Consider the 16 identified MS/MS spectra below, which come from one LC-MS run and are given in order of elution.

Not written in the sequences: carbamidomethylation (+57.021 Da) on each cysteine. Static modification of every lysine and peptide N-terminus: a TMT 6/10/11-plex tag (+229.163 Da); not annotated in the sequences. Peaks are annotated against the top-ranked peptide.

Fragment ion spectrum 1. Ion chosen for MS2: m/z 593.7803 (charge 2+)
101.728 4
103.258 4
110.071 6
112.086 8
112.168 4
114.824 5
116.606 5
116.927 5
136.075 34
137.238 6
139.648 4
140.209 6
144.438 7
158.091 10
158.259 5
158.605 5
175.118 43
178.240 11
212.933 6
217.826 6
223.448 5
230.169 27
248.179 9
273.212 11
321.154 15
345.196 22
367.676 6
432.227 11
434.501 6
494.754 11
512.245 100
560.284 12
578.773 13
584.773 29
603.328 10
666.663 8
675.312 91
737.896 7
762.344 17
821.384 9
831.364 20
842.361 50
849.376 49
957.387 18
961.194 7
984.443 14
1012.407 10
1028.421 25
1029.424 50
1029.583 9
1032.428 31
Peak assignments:
112.086  imm R-NH3
136.075  imm Y
158.091  y1-NH3
175.118  y1
230.169  tag ion
321.154  y2-NH3
345.196  b1
432.227  b2
512.245  y4
560.284  b3
584.773  precursor-H2O^2+
675.312  b4
762.344  b5
821.384  a6
831.364  b6-H2O
842.361  y7
849.376  b6
Hits:
1. DSQDSSYR | 99%
Matched intensity: 62%; Bond coverage: 7 of 7; Protein match: LIM and SH3 domain protein 1 (LASP1, A0ABI8AEU2)

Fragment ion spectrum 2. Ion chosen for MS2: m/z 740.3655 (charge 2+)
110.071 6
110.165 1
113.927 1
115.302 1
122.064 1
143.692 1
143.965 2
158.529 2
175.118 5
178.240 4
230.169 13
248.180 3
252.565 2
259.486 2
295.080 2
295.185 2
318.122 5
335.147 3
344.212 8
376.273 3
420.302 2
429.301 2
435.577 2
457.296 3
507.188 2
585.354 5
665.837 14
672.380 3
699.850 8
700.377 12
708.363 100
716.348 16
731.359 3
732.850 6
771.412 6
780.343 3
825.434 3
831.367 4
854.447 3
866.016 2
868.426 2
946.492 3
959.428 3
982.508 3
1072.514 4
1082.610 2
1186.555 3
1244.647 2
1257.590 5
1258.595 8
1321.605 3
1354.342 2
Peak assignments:
175.118  y1
230.169  tag ion
318.122  y2-NH3
335.147  y2
344.212  b1
429.301  a2
457.296  b2
585.354  b3
672.380  a4
700.377  b4
708.363  precursor-CH4SO^2+
716.348  y6-CH4SO
731.359  precursor-H2O^2+
771.412  b5
780.343  y6
831.367  y7-CH4SO
854.447  b6-CH4SO
959.428  y8-CH4SO
982.508  b7-CH4SO
1072.514  y9-CH4SO
Hits:
1. NLQDAM[+15.9949]QVCR | 99%
Matched intensity: 66%; Bond coverage: 7 of 9; Protein match: T-complex protein 1 subunit gamma (CCT3, A0ABI7XF76)

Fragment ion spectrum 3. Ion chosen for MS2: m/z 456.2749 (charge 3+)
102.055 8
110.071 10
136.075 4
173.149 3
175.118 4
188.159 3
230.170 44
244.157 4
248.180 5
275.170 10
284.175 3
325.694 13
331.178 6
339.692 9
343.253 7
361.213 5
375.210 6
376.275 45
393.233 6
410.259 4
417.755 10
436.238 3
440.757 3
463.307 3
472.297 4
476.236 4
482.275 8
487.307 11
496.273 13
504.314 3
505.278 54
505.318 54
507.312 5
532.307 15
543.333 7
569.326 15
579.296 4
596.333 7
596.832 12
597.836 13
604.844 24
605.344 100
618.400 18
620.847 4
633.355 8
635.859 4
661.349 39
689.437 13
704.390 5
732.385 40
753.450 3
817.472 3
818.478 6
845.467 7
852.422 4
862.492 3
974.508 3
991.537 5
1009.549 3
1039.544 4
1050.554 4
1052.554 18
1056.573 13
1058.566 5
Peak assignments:
102.055  imm E
136.075  imm Y
230.170  tag ion
244.157  y2-H2O^2+
275.170  b2^2+
331.178  b3-NH3^2+
339.692  b3^2+
375.210  b4^2+
376.275  y1
393.233  b1
487.307  y2-H2O
496.273  b6^2+
505.318  y2
532.307  b2-NH3
618.400  y3
661.349  b3-NH3
689.437  y4
732.385  b4-NH3
818.478  y5
845.467  b5-NH3
862.492  b5
974.508  b6-NH3
991.537  b6
Hits:
1. YREALEK | 99%
Matched intensity: 47%; Bond coverage: 6 of 6; Protein match: Superoxide dismutase (SOD2, A0ABI7Z3P6)

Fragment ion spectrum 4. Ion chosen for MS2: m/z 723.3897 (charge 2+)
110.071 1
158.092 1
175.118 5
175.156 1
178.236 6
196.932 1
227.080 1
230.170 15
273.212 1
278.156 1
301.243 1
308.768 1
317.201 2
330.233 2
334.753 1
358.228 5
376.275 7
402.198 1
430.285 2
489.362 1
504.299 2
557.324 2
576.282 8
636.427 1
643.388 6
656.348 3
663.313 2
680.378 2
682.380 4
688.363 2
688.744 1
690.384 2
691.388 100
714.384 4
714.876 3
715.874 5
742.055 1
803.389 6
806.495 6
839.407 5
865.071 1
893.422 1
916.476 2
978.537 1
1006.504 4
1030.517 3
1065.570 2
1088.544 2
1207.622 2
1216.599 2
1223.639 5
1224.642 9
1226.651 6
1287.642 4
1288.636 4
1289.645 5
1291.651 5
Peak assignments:
230.170  tag ion
317.201  b1
376.275  y1
489.362  y2
576.282  b4
636.427  y3
663.313  b5
691.388  precursor-CH4SO^2+
714.384  precursor-H2O^2+
714.876  precursor-NH3^2+
806.495  y5-CH4SO
893.422  b7-CH4SO
978.537  y7-CH4SO
1006.504  b8-CH4SO
1065.570  y8-CH4SO
Hits:
1. SSGDSM[+15.9949]FLK | 90%
Matched intensity: 56%; Bond coverage: 6 of 8; Protein match: Cubilin (CUBN, A0ABI7YTC7)

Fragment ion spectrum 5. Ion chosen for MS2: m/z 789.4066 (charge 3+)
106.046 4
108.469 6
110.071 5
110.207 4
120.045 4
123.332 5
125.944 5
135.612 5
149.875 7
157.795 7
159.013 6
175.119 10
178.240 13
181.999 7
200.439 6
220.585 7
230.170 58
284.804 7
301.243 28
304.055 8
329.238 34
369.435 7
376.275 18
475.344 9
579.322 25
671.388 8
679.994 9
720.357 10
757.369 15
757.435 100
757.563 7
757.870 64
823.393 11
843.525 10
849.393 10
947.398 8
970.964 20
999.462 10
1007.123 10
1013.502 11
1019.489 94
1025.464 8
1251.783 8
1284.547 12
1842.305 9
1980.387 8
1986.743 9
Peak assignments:
175.119  y1
230.170  tag ion
301.243  a1
329.238  b1
579.322  y4
671.388  b8^2+
679.994  y15^3+
823.393  y6
970.964  y14^2+
1019.489  y15^2+
1284.547  y10
Hits:
1. VPPKSDVCSDEDLQYR | 90%
Matched intensity: 41%; Bond coverage: 7 of 15; Protein match: enoyl-CoA hydratase (HADHA, A0ABI7XMS2)

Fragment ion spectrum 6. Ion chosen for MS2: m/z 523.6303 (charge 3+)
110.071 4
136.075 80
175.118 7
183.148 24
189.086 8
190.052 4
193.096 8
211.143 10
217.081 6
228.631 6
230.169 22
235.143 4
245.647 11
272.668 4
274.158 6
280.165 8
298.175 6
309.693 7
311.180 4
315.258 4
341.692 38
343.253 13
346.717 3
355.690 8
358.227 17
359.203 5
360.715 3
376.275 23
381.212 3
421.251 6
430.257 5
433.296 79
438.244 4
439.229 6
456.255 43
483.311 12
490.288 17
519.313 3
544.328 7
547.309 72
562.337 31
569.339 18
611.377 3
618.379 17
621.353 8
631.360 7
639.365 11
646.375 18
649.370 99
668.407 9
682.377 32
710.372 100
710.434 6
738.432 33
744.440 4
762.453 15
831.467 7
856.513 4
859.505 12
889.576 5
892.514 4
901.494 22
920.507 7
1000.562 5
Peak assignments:
136.075  imm Y
183.148  internal PL-CO
189.086  internal SE-CO
211.143  internal PL
217.081  internal SE
230.169  tag ion
272.668  y3-H2O^2+
280.165  internal PLS-H2O
298.175  internal PLS
315.258  a1
343.253  b1
376.275  y1
421.251  y6-H2O^2+
430.257  y6^2+
433.296  y2
483.311  b3-CH4SO
490.288  b2
519.313  a3
544.328  y3-H2O
547.309  b3
562.337  y3
631.360  y4-H2O
646.375  b4-CH4SO
649.370  y4
682.377  a4
710.372  b4
744.440  y5-H2O
762.453  y5
856.513  b6-CH4SO
859.505  y6
892.514  a6
920.507  b6
Hits:
1. LM[+15.9949]GYPLSEGK | 99%
Matched intensity: 69%; Bond coverage: 9 of 9

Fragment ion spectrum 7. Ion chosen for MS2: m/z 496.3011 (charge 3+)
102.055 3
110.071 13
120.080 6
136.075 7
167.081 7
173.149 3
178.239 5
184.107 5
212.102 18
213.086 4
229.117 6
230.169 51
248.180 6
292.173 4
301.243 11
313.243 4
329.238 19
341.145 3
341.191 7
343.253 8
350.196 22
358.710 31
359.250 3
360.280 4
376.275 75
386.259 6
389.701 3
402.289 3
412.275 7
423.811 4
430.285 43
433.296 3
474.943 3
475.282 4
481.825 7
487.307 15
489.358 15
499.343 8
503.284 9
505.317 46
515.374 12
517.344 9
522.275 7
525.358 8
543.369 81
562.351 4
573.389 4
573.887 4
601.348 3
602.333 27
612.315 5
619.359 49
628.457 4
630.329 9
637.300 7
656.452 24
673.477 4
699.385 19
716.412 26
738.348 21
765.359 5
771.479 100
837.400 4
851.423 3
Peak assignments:
102.055  imm E
184.107  internal PN-CO
212.102  internal PN
213.086  internal DP
229.117  internal LD
230.169  tag ion
301.243  a1
329.238  b1
341.145  internal PNE
350.196  y4-NH3^2+
358.710  y4^2+
359.250  y1-NH3
376.275  y1
402.289  a2
412.275  b2-H2O
430.285  b2
487.307  y2-H2O
505.317  y2
515.374  a3
525.358  b3-H2O
543.369  b3
601.348  y3-H2O
602.333  y3-NH3
619.359  y3
628.457  a4
656.452  b4
699.385  y4-NH3
716.412  y4
771.479  b5
Hits:
1. VTLLDPNEK | 99%
Matched intensity: 77%; Bond coverage: 8 of 8; Protein match: NADH-cytochrome b5 reductase (CYB5R1, A0ABI7XJ57)

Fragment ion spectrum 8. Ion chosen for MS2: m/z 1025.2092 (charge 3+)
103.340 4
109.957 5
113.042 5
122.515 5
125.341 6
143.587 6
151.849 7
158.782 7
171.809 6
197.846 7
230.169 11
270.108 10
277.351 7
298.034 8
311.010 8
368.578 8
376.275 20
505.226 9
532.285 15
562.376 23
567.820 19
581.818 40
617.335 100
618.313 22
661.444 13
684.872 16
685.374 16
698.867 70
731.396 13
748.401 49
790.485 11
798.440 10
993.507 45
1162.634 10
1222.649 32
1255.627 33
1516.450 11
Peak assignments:
230.169  tag ion
270.108  internal PGD
376.275  y1
532.285  b6^2+
562.376  y3
581.818  b7^2+
617.335  b8^2+
661.444  y4
698.867  b9^2+
748.401  b10^2+
790.485  y5
1162.634  b7
1222.649  y9
Hits:
1. KDGSCGVAYVVQEPGDYEVSVK | 90%
Matched intensity: 59%; Bond coverage: 10 of 21; Protein match: Calponin-homology (CH) domain-containing protein (FLNA, A0ABI7VSR4)

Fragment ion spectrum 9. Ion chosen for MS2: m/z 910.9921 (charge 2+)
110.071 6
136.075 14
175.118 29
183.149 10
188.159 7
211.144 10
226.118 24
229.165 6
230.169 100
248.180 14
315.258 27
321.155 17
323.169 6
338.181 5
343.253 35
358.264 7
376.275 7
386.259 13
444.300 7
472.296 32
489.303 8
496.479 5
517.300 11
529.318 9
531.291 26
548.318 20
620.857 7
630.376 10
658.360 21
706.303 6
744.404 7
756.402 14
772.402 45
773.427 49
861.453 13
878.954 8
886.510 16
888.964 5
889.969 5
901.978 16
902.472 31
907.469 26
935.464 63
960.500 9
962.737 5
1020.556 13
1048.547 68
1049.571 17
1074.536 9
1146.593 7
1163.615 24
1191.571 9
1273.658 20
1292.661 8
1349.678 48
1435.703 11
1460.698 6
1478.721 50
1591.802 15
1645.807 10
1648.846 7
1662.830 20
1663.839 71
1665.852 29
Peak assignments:
136.075  imm Y
175.118  y1
183.149  internal LP-CO
211.144  internal LP
226.118  internal PQ
230.169  tag ion
315.258  a1
321.155  y2-NH3
323.169  internal PQP
338.181  y2
343.253  b1
444.300  a2
472.296  b2
529.318  b3
531.291  y4-NH3
548.318  y4
658.360  b4
744.404  a5
756.402  y6-NH3
772.402  b5
773.427  y6
886.510  y7
901.978  precursor-H2O^2+
902.472  precursor-NH3^2+
907.469  a6
935.464  b6
1020.556  a7
1048.547  b7
1049.571  y8
1146.593  y9-NH3
1163.615  y9
1273.658  b9
1292.661  y10
1349.678  y11
1478.721  y12
Hits:
1. IEGENYLPQPIYR | 99%
Matched intensity: 73%; Bond coverage: 10 of 12; Protein match: Selenoprotein T (SELENOT, A0ABI7WQ41)

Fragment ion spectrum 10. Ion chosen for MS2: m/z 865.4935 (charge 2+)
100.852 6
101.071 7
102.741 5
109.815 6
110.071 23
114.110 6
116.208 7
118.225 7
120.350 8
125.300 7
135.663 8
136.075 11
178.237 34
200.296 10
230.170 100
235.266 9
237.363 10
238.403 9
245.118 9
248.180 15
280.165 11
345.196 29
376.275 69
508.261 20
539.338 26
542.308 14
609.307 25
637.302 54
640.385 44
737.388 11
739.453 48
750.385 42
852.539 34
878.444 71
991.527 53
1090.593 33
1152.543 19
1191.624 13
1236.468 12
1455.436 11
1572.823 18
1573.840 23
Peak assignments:
101.071  imm Q
136.075  imm Y
230.170  tag ion
345.196  b1
376.275  y1
508.261  b2
539.338  y2
609.307  a3
637.302  b3
640.385  y3
739.453  y4
750.385  b4
852.539  y5
878.444  b5
991.527  b6
1090.593  b7
Hits:
1. DYELQLVTYK | 99%
Matched intensity: 68%; Bond coverage: 9 of 9; Protein match: Plectin (PYGM, A0ABI7VTX6)

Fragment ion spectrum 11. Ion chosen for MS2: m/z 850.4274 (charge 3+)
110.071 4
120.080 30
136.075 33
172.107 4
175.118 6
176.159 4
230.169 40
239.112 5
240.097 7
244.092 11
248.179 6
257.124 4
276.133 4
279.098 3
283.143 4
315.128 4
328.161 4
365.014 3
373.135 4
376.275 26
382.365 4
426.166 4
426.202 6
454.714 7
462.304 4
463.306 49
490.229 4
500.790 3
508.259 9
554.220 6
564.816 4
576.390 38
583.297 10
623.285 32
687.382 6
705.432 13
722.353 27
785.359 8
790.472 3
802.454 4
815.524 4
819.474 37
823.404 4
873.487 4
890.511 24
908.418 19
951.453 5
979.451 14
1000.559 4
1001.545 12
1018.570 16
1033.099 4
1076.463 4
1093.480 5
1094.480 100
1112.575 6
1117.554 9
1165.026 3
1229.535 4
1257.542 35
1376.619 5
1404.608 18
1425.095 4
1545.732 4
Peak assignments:
120.080  imm F
136.075  imm Y
230.169  tag ion
244.092  internal NE
257.124  internal QQ
276.133  internal FQ
315.128  internal ANE
328.161  internal QQA
376.275  y1
463.306  y2
508.259  b2
564.816  y8-H2O^2+
576.390  y3
623.285  b3
705.432  y4
722.353  b4
802.454  y5-NH3
819.474  y5
873.487  y6-NH3
890.511  y6
908.418  b6
951.453  a7
979.451  b7
1000.559  y7-H2O
1001.545  y7-NH3
1018.570  y7
1076.463  b8-NH3
Hits:
1. YDDVEGANYFQQANELSK | 99%
Matched intensity: 59%; Bond coverage: 12 of 17; Protein match: NADH-ubiquinone oxidoreductase 75 kDa subunit, mitochondrial (NDUFS1, A0ABI7ZB33)

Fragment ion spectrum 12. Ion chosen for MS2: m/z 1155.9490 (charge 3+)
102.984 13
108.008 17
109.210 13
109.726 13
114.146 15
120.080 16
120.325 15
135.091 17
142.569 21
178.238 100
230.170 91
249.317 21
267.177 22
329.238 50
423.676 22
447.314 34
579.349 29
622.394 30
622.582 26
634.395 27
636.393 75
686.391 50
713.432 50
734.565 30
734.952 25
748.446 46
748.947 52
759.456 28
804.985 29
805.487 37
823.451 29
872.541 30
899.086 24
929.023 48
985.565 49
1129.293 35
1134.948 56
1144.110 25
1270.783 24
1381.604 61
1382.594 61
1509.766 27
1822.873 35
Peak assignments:
230.170  tag ion
329.238  b1
447.314  y2
579.349  b6^2+
686.391  b4
748.446  b10^2+
748.947  b10^2+ M+1
759.456  y6-CH4SO
804.985  b11^2+
805.487  b11^2+ M+1
823.451  y6
872.541  y7-CH4SO
1144.110  b17^2+
1270.783  b7
Hits:
1. VLEDNKLPGAICSLTCGGADIGTAM[+15.9949]AK | 90%
Matched intensity: 37%; Bond coverage: 9 of 26; Protein match: aldehyde dehydrogenase (NAD(+)) (ALDH7A1, A0ABI7ZYH5)

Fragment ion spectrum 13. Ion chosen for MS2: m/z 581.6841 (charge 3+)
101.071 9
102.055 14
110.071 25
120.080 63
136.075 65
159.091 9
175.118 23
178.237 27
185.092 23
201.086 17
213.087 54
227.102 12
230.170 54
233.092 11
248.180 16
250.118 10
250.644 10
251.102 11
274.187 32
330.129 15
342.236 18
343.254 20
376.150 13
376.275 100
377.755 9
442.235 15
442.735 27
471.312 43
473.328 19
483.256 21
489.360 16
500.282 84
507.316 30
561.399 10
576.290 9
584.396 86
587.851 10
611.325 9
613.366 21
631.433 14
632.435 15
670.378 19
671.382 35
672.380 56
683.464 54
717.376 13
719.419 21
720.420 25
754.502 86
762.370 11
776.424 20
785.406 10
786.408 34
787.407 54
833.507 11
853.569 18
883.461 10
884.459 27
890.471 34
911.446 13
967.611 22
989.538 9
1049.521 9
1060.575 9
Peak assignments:
101.071  imm Q
102.055  imm E
136.075  imm Y
175.118  y1
230.170  tag ion
250.644  y4^2+
274.187  y2
343.254  b1
471.312  b2
483.256  y4-NH3
500.282  y4
584.396  b3
613.366  y5
683.464  b4
754.502  b5
776.424  y6
853.569  b6
890.471  y7
967.611  b7
989.538  y8
1060.575  y9
Hits:
1. IQLVAVNYIPEVR | 99%
Matched intensity: 43%; Bond coverage: 11 of 12; Protein match: Dynactin subunit 4 (DCTN4, A0ABI7YEC5)

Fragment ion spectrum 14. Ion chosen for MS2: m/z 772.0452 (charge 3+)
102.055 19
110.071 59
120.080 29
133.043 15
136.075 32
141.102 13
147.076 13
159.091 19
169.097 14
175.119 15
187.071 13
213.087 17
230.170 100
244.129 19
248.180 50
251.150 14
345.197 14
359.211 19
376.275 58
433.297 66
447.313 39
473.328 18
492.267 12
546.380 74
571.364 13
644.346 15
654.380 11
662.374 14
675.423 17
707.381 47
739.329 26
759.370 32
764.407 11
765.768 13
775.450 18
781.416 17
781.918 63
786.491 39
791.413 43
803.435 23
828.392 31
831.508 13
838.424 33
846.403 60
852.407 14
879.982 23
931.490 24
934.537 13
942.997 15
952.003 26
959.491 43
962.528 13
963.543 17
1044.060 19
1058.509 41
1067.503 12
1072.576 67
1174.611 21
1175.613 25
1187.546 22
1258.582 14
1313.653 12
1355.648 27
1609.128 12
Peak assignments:
102.055  imm E
120.080  imm F
136.075  imm Y
175.119  y1
230.170  tag ion
359.211  b1
644.346  b4
707.381  y7
759.370  b5
828.392  b6-H2O
838.424  y8
846.403  b6
931.490  a7
959.491  b7
1058.509  y10
1187.546  y11
1258.582  y12
1313.653  b11
1355.648  y13
Hits:
1. ELGDDSLPAEGYMGFSLGAR | 99%
Matched intensity: 35%; Bond coverage: 12 of 19; Protein match: Ankyrin 3 (ANK3, A0ABI7YPN3)

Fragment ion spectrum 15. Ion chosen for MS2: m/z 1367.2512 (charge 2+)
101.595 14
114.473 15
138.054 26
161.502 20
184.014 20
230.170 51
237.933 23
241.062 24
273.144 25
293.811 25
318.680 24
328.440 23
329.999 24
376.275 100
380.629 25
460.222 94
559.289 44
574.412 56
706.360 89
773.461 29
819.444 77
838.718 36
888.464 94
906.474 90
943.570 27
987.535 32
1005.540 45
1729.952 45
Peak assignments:
230.170  tag ion
376.275  y1
460.222  b2
559.289  b3
574.412  y3
706.360  b4
819.444  b5
888.464  b6-H2O
906.474  b6
987.535  b7-H2O
1005.540  b7
Hits:
1. DDVFLSVPCILGQNGISDVVK | 90%
Matched intensity: 64%; Bond coverage: 8 of 20; Protein match: L-lactate dehydrogenase (LDHA, A0ABI7YCM0)

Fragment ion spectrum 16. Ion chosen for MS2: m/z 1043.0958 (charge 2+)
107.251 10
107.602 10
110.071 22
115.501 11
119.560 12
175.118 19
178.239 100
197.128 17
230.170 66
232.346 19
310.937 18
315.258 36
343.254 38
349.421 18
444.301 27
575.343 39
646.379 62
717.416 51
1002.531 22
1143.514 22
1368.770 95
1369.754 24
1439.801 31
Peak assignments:
175.118  y1
197.128  internal PV
230.170  tag ion
315.258  a1
343.254  b1
444.301  b2
575.343  b3
646.379  b4
717.416  b5
1002.531  b8
1368.770  y12
1439.801  y13
Hits:
1. ITMAAPGMILLPVIMER | 90%
Matched intensity: 65%; Bond coverage: 7 of 16; Protein match: Sidoreflexin (WBP1L, A0ABI7XDH8)

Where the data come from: Sample source (organism): Felis catus. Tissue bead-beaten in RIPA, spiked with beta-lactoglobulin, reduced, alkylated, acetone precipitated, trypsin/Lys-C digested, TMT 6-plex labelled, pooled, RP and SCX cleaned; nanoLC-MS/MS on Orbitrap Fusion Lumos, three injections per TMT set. The sample: material: kidney cortex. Proteins were digested with trypsin. What were the spectra measured on? Orbitrap Fusion Lumos.